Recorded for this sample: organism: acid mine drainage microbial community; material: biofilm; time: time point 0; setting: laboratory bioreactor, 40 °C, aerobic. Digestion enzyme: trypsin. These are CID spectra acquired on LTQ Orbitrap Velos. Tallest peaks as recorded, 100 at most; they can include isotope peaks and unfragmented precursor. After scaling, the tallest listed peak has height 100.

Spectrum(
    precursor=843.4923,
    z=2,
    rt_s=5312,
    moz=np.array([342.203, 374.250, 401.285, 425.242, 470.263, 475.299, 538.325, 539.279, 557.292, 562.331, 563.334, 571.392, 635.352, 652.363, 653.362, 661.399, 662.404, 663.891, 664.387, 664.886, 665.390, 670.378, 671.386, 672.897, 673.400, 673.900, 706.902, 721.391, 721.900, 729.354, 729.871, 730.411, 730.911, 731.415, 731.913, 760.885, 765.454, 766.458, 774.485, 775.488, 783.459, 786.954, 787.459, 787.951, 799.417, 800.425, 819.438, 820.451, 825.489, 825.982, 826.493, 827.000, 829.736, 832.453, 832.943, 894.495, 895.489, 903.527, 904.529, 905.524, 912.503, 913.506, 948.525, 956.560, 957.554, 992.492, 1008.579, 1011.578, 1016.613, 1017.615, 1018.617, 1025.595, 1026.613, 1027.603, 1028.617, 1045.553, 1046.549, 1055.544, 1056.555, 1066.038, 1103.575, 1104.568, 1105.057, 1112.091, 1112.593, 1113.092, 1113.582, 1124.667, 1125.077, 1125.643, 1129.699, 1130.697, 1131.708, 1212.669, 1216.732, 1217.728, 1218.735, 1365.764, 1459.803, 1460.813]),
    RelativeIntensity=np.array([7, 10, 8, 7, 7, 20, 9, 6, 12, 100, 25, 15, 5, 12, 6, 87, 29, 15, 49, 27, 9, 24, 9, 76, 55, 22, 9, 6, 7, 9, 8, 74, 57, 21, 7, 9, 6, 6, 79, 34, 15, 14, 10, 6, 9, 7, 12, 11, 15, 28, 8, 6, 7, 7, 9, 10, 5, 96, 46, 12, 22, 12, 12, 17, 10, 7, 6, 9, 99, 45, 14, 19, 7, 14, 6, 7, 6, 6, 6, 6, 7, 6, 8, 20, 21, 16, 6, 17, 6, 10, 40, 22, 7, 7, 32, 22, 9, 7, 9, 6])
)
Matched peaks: y3 +AKR (374.250) | y4 +T (475.299) | y5 +S (562.331) | y6 +V (661.399) | y7 +I (774.485) | y8 +E (903.527) | y9 +L (1016.613) | y10 +L (1129.699) | y11 +S (1216.732) | y12^2 +Q (672.897) | y13 +D (1459.803) | y13^2 (730.411) | y14^2 +L (786.954) | b3 +LLD (342.203) | b4 +Q (470.263) | b5 +S (557.292) | b6 +L (670.378) | b7 +L (783.459) | b8 +E (912.503) | b9 +I (1025.595) | b10 +V (1124.667) | y12-H2O^2 (663.891) | y12-NH3^2 (664.387) | y13-NH3^2 (721.900) | b5-H2O (539.279) | b6-H2O (652.363) | b7-H2O (765.454) | b8-H2O (894.495) | b13-H2O (1365.764) | y5 M+1 (563.334) | b6-H2O M+1 (653.362) | y6 M+1 (662.404) | y12-NH3^2 M+1 (664.886) | y12-NH3^2 M+2 (665.390) | b6 M+1 (671.386) | y12^2 M+1 (673.400) | y12^2 M+2 (673.900) | y13^2 M+1 (730.911) | y13^2 M+2 (731.415) | y13^2 M+3 (731.913) | y7 M+1 (775.488) | y14^2 M+1 (787.459) | y8 M+1 (904.529) | b8 M+1 (913.506) | y9 M+1 (1017.615) | y9 M+2 (1018.617) | y10 M+1 (1130.697) | y10 M+2 (1131.708) | y11 M+1 (1217.728) | y11 M+2 (1218.735) | y13 M+1 (1460.813)
Match: LLDQSLLEIVSTAKR
ID confidence: firm
Mods: none
Formula: C74H132N20O24
Calculated mass: 1684.9723 Da
Precursor error: -1.4 ppm
Intensity explained: 76%
Precursor neutral mass: 1684.970 Da